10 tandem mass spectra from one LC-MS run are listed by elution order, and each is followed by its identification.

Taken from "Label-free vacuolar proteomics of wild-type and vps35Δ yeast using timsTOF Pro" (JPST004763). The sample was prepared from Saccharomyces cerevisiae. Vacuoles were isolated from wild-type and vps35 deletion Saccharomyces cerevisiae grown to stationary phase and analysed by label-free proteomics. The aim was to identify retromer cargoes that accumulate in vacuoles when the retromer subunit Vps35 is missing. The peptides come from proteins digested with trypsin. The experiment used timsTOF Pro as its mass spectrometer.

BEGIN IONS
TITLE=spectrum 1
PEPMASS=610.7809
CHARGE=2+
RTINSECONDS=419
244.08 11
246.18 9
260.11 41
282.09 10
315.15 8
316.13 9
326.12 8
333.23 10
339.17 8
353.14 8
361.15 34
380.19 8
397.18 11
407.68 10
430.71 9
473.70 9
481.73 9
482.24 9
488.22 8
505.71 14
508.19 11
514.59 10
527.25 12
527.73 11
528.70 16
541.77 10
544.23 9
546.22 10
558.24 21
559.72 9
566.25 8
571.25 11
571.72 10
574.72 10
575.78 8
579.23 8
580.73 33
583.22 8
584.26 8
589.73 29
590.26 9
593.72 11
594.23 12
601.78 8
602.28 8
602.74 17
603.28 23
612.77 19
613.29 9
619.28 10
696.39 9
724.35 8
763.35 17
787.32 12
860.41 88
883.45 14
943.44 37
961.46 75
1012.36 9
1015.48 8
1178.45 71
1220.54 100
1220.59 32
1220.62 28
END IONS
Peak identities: y7 = 763.35 | y8 +P = 860.41 | y8²⁺ = 430.71 | y9 +T = 961.46 | b2 +MQ = 260.11 | b3 +T = 361.15 | y9-H2O = 943.44 | prec-H2O²⁺ = 601.78 | prec-NH3²⁺ = 602.28 | prec = 1220.54
Call: MQTPSENTNAK
Conf.: 90%
Modifications: none
Molecular formula: C48H81N15O20S
Calculated mass: 1219.5503 Da
Precursor mass error: -2.5 ppm
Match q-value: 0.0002

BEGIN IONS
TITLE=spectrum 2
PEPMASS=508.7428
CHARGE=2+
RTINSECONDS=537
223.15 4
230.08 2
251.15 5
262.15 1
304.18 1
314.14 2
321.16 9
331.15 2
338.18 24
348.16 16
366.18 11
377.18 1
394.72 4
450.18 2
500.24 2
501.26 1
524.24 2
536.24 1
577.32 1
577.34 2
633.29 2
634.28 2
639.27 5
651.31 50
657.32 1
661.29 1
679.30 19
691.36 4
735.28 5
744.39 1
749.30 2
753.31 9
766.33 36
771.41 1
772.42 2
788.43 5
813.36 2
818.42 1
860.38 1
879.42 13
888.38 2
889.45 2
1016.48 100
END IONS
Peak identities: y2 +YR = 338.18 | y5 +PTD = 651.31 | y6 +D = 766.33 | y7 +L = 879.42 | b2 +HL = 251.15 | b3 +D = 366.18 | b6 +PTD = 679.30 | y2-NH3 = 321.16 | y4-H2O = 536.24 | y5-H2O = 633.29 | y5-NH3 = 634.28 | b3-H2O = 348.16 | b6-H2O = 661.29 | b6-H2O²⁺ = 331.15 | a2 = 223.15 | prec = 1016.48 | int. DPT = 314.14
Call: HLDPTDYR
Conf.: 99%
Modifications: none
Molecular formula: C44H65N13O15
Calculated mass: 1015.4723 Da
Precursor mass error: -1.2 ppm
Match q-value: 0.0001

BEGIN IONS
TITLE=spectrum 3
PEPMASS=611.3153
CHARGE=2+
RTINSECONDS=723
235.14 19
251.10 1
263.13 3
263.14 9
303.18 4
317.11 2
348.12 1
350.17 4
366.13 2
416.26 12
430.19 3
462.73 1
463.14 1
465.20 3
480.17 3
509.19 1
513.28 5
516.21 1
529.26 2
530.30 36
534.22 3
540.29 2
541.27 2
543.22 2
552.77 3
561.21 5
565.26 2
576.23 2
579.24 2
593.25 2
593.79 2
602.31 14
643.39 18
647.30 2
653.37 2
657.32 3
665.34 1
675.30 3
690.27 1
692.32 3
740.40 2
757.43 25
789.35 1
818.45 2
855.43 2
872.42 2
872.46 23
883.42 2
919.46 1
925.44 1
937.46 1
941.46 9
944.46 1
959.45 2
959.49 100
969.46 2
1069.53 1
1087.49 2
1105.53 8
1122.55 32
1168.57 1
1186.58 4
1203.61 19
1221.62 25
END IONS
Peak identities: y4 = 416.26 | y8 = 959.49 | y9 +Y = 1122.55 | b2 +VY = 263.14 | y9-NH3 = 1105.53 | y9-H2O²⁺ = 552.77 | a2 = 235.14 | prec-H2O²⁺ = 602.31 | prec = 1221.62
Call: VYWEDIAGLR
Conf.: 85%
Modifications: none
Molecular formula: C57H84N14O16
Calculated mass: 1220.6190 Da
Precursor mass error: -2.4 ppm
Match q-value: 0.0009

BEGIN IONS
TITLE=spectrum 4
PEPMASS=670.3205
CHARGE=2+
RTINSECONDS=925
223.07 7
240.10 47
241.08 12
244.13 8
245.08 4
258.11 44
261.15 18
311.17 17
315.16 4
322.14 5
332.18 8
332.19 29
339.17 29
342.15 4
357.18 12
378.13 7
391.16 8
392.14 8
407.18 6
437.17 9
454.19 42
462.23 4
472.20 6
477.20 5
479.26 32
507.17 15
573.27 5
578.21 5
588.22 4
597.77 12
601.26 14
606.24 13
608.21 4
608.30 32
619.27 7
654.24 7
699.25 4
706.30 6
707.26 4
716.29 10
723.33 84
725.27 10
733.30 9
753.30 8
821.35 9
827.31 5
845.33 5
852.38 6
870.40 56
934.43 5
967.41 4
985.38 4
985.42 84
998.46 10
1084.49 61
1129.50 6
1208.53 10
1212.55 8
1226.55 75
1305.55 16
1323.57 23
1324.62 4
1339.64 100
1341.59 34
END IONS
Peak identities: y8 = 998.46 | y9 +M = 1129.50 | y10 +P = 1226.55 | y10-H2O = 1208.53 | prec = 1339.64
Call: LPMSNYEQMVK
Conf.: 90%
Modifications: none
Molecular formula: C58H94N14O18S2
Calculated mass: 1338.6312 Da
Precursor mass error: -3.5 ppm
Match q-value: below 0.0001

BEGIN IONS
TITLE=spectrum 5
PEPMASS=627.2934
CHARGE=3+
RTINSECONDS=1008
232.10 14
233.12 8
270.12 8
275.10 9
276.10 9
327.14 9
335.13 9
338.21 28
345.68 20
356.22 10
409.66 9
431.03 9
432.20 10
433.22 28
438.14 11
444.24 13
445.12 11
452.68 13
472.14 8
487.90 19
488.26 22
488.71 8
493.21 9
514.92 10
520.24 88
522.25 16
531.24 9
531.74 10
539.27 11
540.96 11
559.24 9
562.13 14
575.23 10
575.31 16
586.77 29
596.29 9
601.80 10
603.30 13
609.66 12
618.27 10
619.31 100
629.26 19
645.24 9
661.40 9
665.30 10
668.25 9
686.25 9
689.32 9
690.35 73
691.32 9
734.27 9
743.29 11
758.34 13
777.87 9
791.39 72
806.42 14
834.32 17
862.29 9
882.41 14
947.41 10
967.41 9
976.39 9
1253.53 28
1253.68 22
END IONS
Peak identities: y4 = 433.22 | y5 +S = 520.24 | y6 +V = 619.31 | y7 +A = 690.35 | y7²⁺ = 345.68 | y8 +T = 791.39 | y12²⁺ = 596.29 | b3 +ELL = 356.22 | b6 +MSD = 689.32 | b9 +DGD = 976.39 | b3-H2O = 338.21
Call: ELLMSDDGDITAVSSGNR
Conf.: 90%
Modifications: none
Molecular formula: C75H126N22O32S
Calculated mass: 1878.8629 Da
Precursor mass error: -2.4 ppm
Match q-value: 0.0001

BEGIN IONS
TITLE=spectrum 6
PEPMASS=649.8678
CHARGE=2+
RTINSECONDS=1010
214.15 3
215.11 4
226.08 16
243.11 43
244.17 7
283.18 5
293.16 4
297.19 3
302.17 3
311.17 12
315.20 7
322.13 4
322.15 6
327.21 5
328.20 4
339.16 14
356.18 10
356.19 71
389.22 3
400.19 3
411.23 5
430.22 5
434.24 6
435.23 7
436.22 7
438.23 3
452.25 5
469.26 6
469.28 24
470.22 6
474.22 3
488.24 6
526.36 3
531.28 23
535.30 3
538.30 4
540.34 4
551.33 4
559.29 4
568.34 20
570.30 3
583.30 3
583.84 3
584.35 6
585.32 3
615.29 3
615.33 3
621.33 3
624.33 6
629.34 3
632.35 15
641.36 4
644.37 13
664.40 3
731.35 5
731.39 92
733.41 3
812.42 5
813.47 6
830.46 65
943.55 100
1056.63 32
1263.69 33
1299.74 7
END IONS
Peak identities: y2 +PK = 244.17 | y3 +A = 315.20 | y4 +D = 430.22 | y5 +T = 531.28 | y6 +I = 644.37 | y7 +S = 731.39 | y8 +V = 830.46 | y9 +L = 943.55 | y10 +I = 1056.63 | b2 +NQ = 243.11 | b3 +I = 356.19 | b4 +L = 469.28 | b5 +V = 568.34 | y11-H2O²⁺ = 583.84 | b2-NH3 = 226.08 | b3-NH3 = 339.16 | b4-NH3 = 452.25 | b5-NH3 = 551.33 | a3 = 328.20 | a5 = 540.34 | prec-NH3²⁺ = 641.36 | int. SIT = 302.17
Call: NQILVSITDAPK
Conf.: 99%
Modifications: none
Molecular formula: C57H99N15O19
Calculated mass: 1297.7242 Da
Precursor mass error: -2.4 ppm
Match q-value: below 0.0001

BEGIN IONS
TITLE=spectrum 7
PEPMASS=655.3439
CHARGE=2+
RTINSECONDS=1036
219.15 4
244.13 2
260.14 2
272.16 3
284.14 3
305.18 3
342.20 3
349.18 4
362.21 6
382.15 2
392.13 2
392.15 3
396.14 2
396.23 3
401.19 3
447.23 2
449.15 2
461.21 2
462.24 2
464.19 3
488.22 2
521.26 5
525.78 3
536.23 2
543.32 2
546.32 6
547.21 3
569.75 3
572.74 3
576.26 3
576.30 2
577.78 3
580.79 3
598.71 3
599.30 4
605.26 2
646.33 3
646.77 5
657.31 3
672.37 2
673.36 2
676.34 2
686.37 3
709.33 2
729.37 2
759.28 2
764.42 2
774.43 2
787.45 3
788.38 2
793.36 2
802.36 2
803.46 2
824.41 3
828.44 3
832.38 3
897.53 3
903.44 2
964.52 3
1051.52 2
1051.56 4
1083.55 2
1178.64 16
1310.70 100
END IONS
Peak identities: y3 +TNK = 362.21 | y5 +LA = 546.32 | y7 +DL = 774.43 | y9²⁺ +FE = 525.78 | y10 +K = 1178.64 | b2 +MK = 260.14 | y2-NH3 = 244.13 | prec-H2O²⁺ = 646.33
Call: MKFEDLLATNK
Conf.: 90%
Modifications: none
Molecular formula: C58H96N14O18S
Calculated mass: 1308.6748 Da
Precursor mass error: -1.2 ppm
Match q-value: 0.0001

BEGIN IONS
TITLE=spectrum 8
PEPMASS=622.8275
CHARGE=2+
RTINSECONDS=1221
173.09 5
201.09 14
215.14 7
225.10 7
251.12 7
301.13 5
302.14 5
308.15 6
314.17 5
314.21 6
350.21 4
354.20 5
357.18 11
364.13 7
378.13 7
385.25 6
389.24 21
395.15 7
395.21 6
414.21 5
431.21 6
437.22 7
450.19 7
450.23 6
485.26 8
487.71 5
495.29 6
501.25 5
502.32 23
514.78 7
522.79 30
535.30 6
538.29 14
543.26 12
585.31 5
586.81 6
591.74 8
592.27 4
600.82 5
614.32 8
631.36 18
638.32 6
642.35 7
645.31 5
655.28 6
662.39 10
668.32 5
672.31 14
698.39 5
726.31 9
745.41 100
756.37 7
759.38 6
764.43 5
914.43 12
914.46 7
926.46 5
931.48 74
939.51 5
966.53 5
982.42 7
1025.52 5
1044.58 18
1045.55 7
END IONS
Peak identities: y3 +ELK = 389.24 | y4 +L = 502.32 | y5 +E = 631.36 | y6 +N = 745.41 | y7 +W = 931.48 | y8 +L = 1044.58 | y8²⁺ = 522.79 | b2 +AE = 201.09 | b3 +L = 314.17 | y7-NH3 = 914.46 | b6-NH3 = 726.31 | a2 = 173.09 | prec-NH3²⁺ = 614.32 | int. WN = 301.13 | int. NEL = 357.18 | int. LWN = 414.21 | int. ELEL = 485.26 | int. ELWN = 543.26
Call: AELWNELELK
Conf.: 99%
Modifications: none
Molecular formula: C57H89N13O18
Calculated mass: 1243.6449 Da
Precursor mass error: -3.5 ppm
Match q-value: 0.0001

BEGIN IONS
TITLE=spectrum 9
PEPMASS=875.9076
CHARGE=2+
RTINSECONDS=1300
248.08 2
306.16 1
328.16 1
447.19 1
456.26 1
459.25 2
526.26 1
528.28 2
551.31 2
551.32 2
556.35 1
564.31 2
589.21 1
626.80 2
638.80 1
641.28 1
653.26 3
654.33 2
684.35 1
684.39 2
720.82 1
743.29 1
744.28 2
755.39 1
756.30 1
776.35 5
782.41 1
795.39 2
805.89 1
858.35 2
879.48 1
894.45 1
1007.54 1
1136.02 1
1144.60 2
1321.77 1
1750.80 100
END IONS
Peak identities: y5 = 551.32 | y7 +ED = 795.39 | y8 +V = 894.45 | y9 +L = 1007.54 | y10 +H = 1144.60 | b4 = 447.19 | b6 +C(+57.02)H = 744.28 | b5-H2O = 589.21 | prec = 1750.80
Call: SIDMC(+57.02)HLVEDGLSFK
Conf.: 90%
Modifications: carbamidomethylation on C5
Molecular formula: C75H119N19O25S2
Calculated mass: 1749.8066 Da
Precursor mass error: -3.4 ppm
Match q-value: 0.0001

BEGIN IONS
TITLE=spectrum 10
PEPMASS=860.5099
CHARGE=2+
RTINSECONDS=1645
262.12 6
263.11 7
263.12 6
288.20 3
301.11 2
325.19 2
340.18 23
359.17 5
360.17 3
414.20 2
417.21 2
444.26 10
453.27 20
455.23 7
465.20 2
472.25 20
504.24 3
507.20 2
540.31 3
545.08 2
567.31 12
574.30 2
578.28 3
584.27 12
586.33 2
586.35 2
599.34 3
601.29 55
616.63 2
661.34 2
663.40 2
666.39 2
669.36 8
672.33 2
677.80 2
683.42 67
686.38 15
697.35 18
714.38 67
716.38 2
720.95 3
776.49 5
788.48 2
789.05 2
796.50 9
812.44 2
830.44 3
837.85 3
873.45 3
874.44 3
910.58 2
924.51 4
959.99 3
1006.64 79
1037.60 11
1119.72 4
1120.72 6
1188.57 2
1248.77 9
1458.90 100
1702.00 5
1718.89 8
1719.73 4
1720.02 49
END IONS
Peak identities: y7 = 683.42 | y8 +L = 796.50 | y10 +PL = 1006.64 | y11 +L = 1119.72 | y12 +E = 1248.77 | y14 +PI = 1458.90 | b3 +FNP = 359.17 | b4 +I = 472.25 | b5 +E = 601.29 | b6 +L = 714.38 | b8 +PL = 924.51 | b9 +L = 1037.60 | y7-NH3 = 666.39 | y14-H2O²⁺ = 720.95 | b4-NH3 = 455.23 | b5-NH3 = 584.27 | b6-NH3 = 697.35 | a4 = 444.26 | a6 = 686.38 | prec = 1720.02 | int. NPI = 325.19 | int. PIE = 340.18 | int. PIEL = 453.27 | int. PIELPL = 663.40
Call: FNPIELPLLPGGIAIR
Conf.: 90%
Modifications: none
Molecular formula: C82H134N20O20
Calculated mass: 1719.0083 Da
Precursor mass error: -1.8 ppm
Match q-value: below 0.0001